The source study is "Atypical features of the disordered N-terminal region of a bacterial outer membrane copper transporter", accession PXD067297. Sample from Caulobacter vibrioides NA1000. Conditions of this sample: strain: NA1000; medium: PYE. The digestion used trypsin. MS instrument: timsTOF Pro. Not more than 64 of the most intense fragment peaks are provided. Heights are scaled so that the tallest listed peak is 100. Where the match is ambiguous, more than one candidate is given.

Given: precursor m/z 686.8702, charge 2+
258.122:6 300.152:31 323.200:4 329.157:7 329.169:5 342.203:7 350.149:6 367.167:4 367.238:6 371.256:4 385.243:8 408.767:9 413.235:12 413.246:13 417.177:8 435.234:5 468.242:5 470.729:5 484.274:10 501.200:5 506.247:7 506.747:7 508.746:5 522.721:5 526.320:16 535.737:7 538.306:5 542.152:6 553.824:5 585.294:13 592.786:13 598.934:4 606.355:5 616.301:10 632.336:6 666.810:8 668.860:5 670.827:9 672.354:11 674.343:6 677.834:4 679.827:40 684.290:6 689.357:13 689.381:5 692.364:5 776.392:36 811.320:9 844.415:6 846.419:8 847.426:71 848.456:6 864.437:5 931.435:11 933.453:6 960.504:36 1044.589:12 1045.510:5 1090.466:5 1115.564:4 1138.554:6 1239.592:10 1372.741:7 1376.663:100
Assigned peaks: 632.336 -> y_5, 689.357 -> y_6 +G, 776.392 -> y_7 +S, 847.426 -> y_8 +A, 960.504 -> y_9 +L, 300.152 -> b_3 +IDA, 413.235 -> b_4 +L, 526.320 -> b_5 +L, 385.243 -> a_4, 1372.741 -> precursor
Interpretation: IDALLASGQSLER [firm]
Modified residues: none
Elemental formula: C58H101N17O21
Calculated mass: 1371.7358 Da
Precursor mass error: -7.2 ppm
Share of listed intensity explained: 32%
Bonds covered: 6 of 12
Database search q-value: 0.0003
From protein: YjgP/YjgQ family membrane permease (CCNA_01214, A0A0H3C6S8)
Location: 96-108
Observed mass: 1371.726 Da
Termini: one end was not made by the enzyme